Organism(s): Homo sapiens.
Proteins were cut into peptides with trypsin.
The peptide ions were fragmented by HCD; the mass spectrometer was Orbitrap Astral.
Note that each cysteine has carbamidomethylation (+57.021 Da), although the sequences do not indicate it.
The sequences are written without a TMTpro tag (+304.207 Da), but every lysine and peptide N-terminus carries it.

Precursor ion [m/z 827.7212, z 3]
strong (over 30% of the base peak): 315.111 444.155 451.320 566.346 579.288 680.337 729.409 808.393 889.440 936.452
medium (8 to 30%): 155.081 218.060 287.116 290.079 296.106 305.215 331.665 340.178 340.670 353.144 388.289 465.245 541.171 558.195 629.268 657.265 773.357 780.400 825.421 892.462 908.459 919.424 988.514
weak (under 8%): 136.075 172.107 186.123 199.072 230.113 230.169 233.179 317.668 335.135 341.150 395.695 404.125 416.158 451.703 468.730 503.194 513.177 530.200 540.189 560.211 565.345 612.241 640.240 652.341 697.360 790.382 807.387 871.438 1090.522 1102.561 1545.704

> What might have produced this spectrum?
CNTQQPGCENVCYDK
Match confidence: high, 99%

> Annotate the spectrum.
- 136.075: immonium Y
- 155.081: int(PG)
- 218.060: int(GC)
- 230.113: int(TQ)
- 290.079: int(CE)
- 305.215: whole tag
- 315.111: int(PGC)
- 404.125: int(CEN)
- 444.155: int(PGCE)
- 451.320: y1
- 465.245: b1
- 503.194: int(CENV)
- 558.195: int(PGCEN)
- 566.346: y2
- 579.288: b2
- 652.341: a3
- 657.265: int(PGCENV)
- 680.337: b3
- 729.409: y3
- 773.357: y10^2+
- 780.400: a4
- 790.382: b4-H2O
- 808.393: b4
- 871.438: y4-H2O
- 889.440: y4
- 908.459: a5
- 919.424: b5-NH3
- 936.452: b5
- 988.514: y5
- 1090.522: b7
- 1102.561: y6
- 1545.704: y10

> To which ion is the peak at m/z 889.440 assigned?
Ion y4 is the peak at m/z 889.440: the last 4 residues (CYDK), charge 1+.